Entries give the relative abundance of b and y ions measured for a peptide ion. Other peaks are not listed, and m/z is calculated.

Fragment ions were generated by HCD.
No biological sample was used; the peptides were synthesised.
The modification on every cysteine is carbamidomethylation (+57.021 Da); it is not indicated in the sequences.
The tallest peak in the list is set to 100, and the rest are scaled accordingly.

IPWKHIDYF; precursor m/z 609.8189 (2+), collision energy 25
<peaks>
#1 m_z 166.086; abundance 25; ann y1
#2 m_z 211.144; abundance 4; ann b2
#3 m_z 329.150; abundance 13; ann y2
#4 m_z 445.748; abundance 7; ann b7^2
#5 m_z 525.318; abundance 4; ann b4
#6 m_z 527.279; abundance 23; ann b8^2
#7 m_z 553.277; abundance 100; ann y8^2
#8 m_z 694.320; abundance 5; ann y5
#9 m_z 775.461; abundance 5; ann b6
#10 m_z 822.414; abundance 7; ann y6
#11 m_z 890.488; abundance 12; ann b7
#12 m_z 1008.494; abundance 15; ann y7
#13 m_z 1105.547; abundance 13; ann y8
</peaks>

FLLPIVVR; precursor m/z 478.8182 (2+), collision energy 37
<peaks>
#1 m_z 175.119; abundance 19; ann y1
#2 m_z 261.160; abundance 37; ann b2
#3 m_z 274.187; abundance 4; ann y2
#4 m_z 292.200; abundance 21; ann y5^2
#5 m_z 348.742; abundance 1; ann y6^2
#6 m_z 373.256; abundance 19; ann y3
#7 m_z 486.340; abundance 16; ann y4
#8 m_z 583.393; abundance 100; ann y5
#9 m_z 696.477; abundance 29; ann y6
#10 m_z 809.561; abundance 4; ann y7
</peaks>

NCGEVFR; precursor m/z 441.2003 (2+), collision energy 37
<peaks>
#1 m_z 175.119; abundance 55; ann y1
#2 m_z 275.081; abundance 10; ann b2
#3 m_z 322.187; abundance 84; ann y2
#4 m_z 332.102; abundance 1; ann b3
#5 m_z 384.179; abundance 1; ann y6^2
#6 m_z 421.256; abundance 57; ann y3
#7 m_z 550.298; abundance 35; ann y4
#8 m_z 607.320; abundance 100; ann y5
#9 m_z 767.350; abundance 17; ann y6
</peaks>

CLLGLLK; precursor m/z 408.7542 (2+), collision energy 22
<peaks>
#1 m_z 147.113; abundance 14; ann y1
#2 m_z 260.197; abundance 10; ann y2
#3 m_z 272.197; abundance 2; ann y5^2
#4 m_z 274.122; abundance 35; ann b2
#5 m_z 373.281; abundance 3; ann y3
#6 m_z 387.206; abundance 9; ann b3
#7 m_z 430.302; abundance 39; ann y4
#8 m_z 444.228; abundance 4; ann b4
#9 m_z 543.386; abundance 100; ann y5
#10 m_z 557.312; abundance 7; ann b5
#11 m_z 656.471; abundance 12; ann y6
#12 m_z 670.396; abundance 3; ann b6
</peaks>

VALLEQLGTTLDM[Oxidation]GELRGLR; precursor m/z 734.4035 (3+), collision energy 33
<peaks>
#1 m_z 171.113; abundance 67; ann b2
#2 m_z 175.119; abundance 13; ann y1
#3 m_z 284.197; abundance 76; ann b3
#4 m_z 307.708; abundance 2; ann y5^2
#5 m_z 345.224; abundance 7; ann y3
#6 m_z 397.281; abundance 9; ann b4
#7 m_z 474.258; abundance 38; ann y8^2
#8 m_z 526.324; abundance 4; ann b5
#9 m_z 531.772; abundance 5; ann y9^2
#10 m_z 588.314; abundance 5; ann y10^2
#11 m_z 614.410; abundance 7; ann y5
#12 m_z 638.838; abundance 10; ann y11^2
#13 m_z 654.382; abundance 6; ann b6
#14 m_z 689.361; abundance 12; ann y12^2
#15 m_z 717.872; abundance 100; ann y13^2
#16 m_z 767.466; abundance 4; ann b7
#17 m_z 774.414; abundance 52; ann y14^2
#18 m_z 800.474; abundance 1; ann y7
#19 m_z 838.443; abundance 51; ann y15^2
#20 m_z 902.965; abundance 85; ann y16^2
#21 m_z 928.993; abundance 6; ann b17^2
#22 m_z 947.509; abundance 12; ann y8
#23 m_z 959.507; abundance 56; ann y17^2
#24 m_z 1016.049; abundance 22; ann y18^2
#25 m_z 1051.567; abundance 8; ann y19^2
</peaks>

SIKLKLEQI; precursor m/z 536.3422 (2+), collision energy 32
<peaks>
#1 m_z 132.102; abundance 21; ann y1
#2 m_z 201.123; abundance 35; ann b2
#3 m_z 260.160; abundance 18; ann y2
#4 m_z 329.218; abundance 8; ann b3
#5 m_z 436.284; abundance 47; ann y7^2
#6 m_z 442.302; abundance 26; ann b4
#7 m_z 470.795; abundance 13; ann b8^2
#8 m_z 492.826; abundance 7; ann y8^2
#9 m_z 502.287; abundance 4; ann y4
#10 m_z 570.397; abundance 6; ann b5
#11 m_z 630.382; abundance 33; ann y5
#12 m_z 683.481; abundance 10; ann b6
#13 m_z 743.466; abundance 57; ann y6
#14 m_z 812.524; abundance 17; ann b7
#15 m_z 871.561; abundance 100; ann y7
#16 m_z 940.583; abundance 9; ann b8
</peaks>

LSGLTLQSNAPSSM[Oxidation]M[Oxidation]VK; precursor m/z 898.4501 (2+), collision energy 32
<peaks>
#1 m_z 147.113; abundance 8; ann y1
#2 m_z 201.123; abundance 15; ann b2
#3 m_z 246.181; abundance 8; ann y2
#4 m_z 258.145; abundance 51; ann b3
#5 m_z 371.229; abundance 12; ann b4
#6 m_z 393.217; abundance 14; ann y3
#7 m_z 472.277; abundance 36; ann b5
#8 m_z 540.252; abundance 7; ann y4
#9 m_z 585.361; abundance 11; ann b6
#10 m_z 627.284; abundance 14; ann y5
#11 m_z 713.419; abundance 6; ann b7
#12 m_z 714.316; abundance 8; ann y6
#13 m_z 811.369; abundance 100; ann y7
#14 m_z 882.406; abundance 21; ann y8
#15 m_z 985.531; abundance 6; ann b10
#16 m_z 996.449; abundance 17; ann y9
#17 m_z 1083.481; abundance 40; ann y10
#18 m_z 1211.539; abundance 17; ann y11
#19 m_z 1324.624; abundance 12; ann y12
#20 m_z 1425.671; abundance 6; ann y13
</peaks>

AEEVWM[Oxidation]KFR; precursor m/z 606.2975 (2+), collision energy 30
<peaks>
#1 m_z 175.119; abundance 25; ann y1
#2 m_z 201.087; abundance 100; ann b2
#3 m_z 322.187; abundance 25; ann y2
#4 m_z 330.130; abundance 94; ann b3
#5 m_z 392.202; abundance 23; ann y5^2
#6 m_z 429.198; abundance 21; ann b4
#7 m_z 441.736; abundance 28; ann y6^2
#8 m_z 450.282; abundance 21; ann y3
#9 m_z 506.258; abundance 44; ann y7^2
#10 m_z 570.779; abundance 30; ann y8^2
#11 m_z 597.318; abundance 40; ann y4
#12 m_z 615.277; abundance 10; ann b5
#13 m_z 762.313; abundance 3; ann b6
#14 m_z 783.397; abundance 99; ann y5
#15 m_z 882.465; abundance 31; ann y6
#16 m_z 1011.508; abundance 44; ann y7
#17 m_z 1037.476; abundance 3; ann b8
</peaks>

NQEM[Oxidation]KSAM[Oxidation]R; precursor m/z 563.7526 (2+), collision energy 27
<peaks>
#1 m_z 175.119; abundance 69; ann y1
#2 m_z 243.109; abundance 100; ann b2
#3 m_z 372.151; abundance 46; ann b3
#4 m_z 393.191; abundance 20; ann y3
#5 m_z 442.702; abundance 33; ann y7^2
#6 m_z 480.223; abundance 85; ann y4
#7 m_z 506.731; abundance 41; ann y8^2
#8 m_z 608.318; abundance 43; ann y5
#9 m_z 884.396; abundance 77; ann y7
</peaks>

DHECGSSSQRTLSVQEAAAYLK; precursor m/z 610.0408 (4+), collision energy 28
<peaks>
#1 m_z 147.113; abundance 22; ann y1
#2 m_z 253.093; abundance 16; ann b2
#3 m_z 260.197; abundance 12; ann y2
#4 m_z 382.136; abundance 8; ann b3
#5 m_z 423.260; abundance 14; ann y3
#6 m_z 447.240; abundance 7; ann y8^2
#7 m_z 482.541; abundance 5; ann b13^3
#8 m_z 494.297; abundance 16; ann y4
#9 m_z 565.334; abundance 46; ann y5
#10 m_z 623.249; abundance 12; ann b11^2
#11 m_z 636.372; abundance 47; ann y6
#12 m_z 679.791; abundance 23; ann b12^2
#13 m_z 723.307; abundance 100; ann b13^2
#14 m_z 765.414; abundance 55; ann y7
#15 m_z 772.842; abundance 40; ann b14^2
#16 m_z 836.871; abundance 24; ann b15^2
#17 m_z 893.473; abundance 17; ann y8
#18 m_z 901.392; abundance 23; ann b16^2
</peaks>

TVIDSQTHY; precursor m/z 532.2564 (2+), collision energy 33
<peaks>
#1 m_z 182.081; abundance 2; ann y1
#2 m_z 201.123; abundance 93; ann b2
#3 m_z 314.207; abundance 2; ann b3
#4 m_z 318.143; abundance 1; ann y5^2
#5 m_z 319.140; abundance 68; ann y2
#6 m_z 420.188; abundance 30; ann y3
#7 m_z 429.234; abundance 1; ann b4
#8 m_z 548.246; abundance 4; ann y4
#9 m_z 635.278; abundance 43; ann y5
#10 m_z 750.305; abundance 58; ann y6
#11 m_z 863.389; abundance 100; ann y7
#12 m_z 962.458; abundance 2; ann y8
</peaks>

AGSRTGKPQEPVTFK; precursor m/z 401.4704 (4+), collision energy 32
<peaks>
#1 m_z 129.066; abundance 10; ann b2
#2 m_z 147.113; abundance 66; ann y1
#3 m_z 294.181; abundance 36; ann y2
#4 m_z 296.179; abundance 7; ann y5^2
#5 m_z 338.177; abundance 4; ann b10^3
#6 m_z 370.528; abundance 3; ann b11^3
#7 m_z 372.199; abundance 3; ann b4
#8 m_z 378.212; abundance 4; ann b8^2
#9 m_z 395.229; abundance 32; ann y3
#10 m_z 411.228; abundance 3; ann y11^3
#11 m_z 473.247; abundance 15; ann b5
#12 m_z 473.256; abundance 15; ann y8^2
#13 m_z 486.256; abundance 4; ann b14^3
#14 m_z 492.272; abundance 12; ann y13^3
#15 m_z 494.297; abundance 10; ann y4
#16 m_z 506.762; abundance 20; ann b10^2
#17 m_z 511.279; abundance 100; ann y14^3
#18 m_z 555.289; abundance 16; ann b11^2
#19 m_z 591.350; abundance 40; ann y5
#20 m_z 658.363; abundance 7; ann b7
#21 m_z 720.393; abundance 7; ann y6
#22 m_z 848.451; abundance 4; ann y7
#23 m_z 945.504; abundance 7; ann y8
</peaks>

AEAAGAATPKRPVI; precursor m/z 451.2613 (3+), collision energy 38
<peaks>
#1 m_z 132.102; abundance 6; ann y1
#2 m_z 201.087; abundance 87; ann b2
#3 m_z 231.170; abundance 1; ann y2
#4 m_z 272.124; abundance 12; ann b3
#5 m_z 306.713; abundance 1; ann y5^2
#6 m_z 328.223; abundance 6; ann y3
#7 m_z 355.240; abundance 33; ann y6^2
#8 m_z 400.183; abundance 1; ann b5
#9 m_z 405.763; abundance 14; ann y7^2
#10 m_z 441.282; abundance 4; ann y8^2
#11 m_z 471.220; abundance 1; ann b6
#12 m_z 476.801; abundance 6; ann y9^2
#13 m_z 484.324; abundance 10; ann y4
#14 m_z 505.311; abundance 29; ann y10^2
#15 m_z 540.830; abundance 16; ann y11^2
#16 m_z 576.348; abundance 10; ann y12^2
#17 m_z 612.419; abundance 8; ann y5
#18 m_z 640.870; abundance 1; ann y13^2
#19 m_z 709.472; abundance 100; ann y6
#20 m_z 810.520; abundance 28; ann y7
#21 m_z 881.557; abundance 26; ann y8
#22 m_z 952.594; abundance 5; ann y9
#23 m_z 1009.615; abundance 14; ann y10
#24 m_z 1080.652; abundance 2; ann y11
</peaks>